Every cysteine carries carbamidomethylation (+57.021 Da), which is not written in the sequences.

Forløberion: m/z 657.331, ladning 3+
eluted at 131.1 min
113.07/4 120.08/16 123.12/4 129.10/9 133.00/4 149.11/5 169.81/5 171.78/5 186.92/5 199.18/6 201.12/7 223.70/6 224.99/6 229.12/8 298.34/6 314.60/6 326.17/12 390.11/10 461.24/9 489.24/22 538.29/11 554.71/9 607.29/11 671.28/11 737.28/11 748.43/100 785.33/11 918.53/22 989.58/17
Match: DNCFISIMAGIPIDYIK
Reliability: 90%
Modifications: only the fixed ones
Molecular formula: C89H140N20O26S2
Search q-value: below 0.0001
Protein's organism: Staphylococcus aureus
Peak labels: immonium F at 120.08 | y1-H2O at 129.10 | int IS at 201.12 | int ID at 229.12 | int PID at 326.17 | b3 at 390.11 | y4 at 538.29 | y6 at 748.43 | y8 at 918.53 | y9 at 989.58

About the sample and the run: Sample: Staphylococcus aureus. Proteolysis: trypsin. These spectra were measured on Orbitrap Fusion Lumos.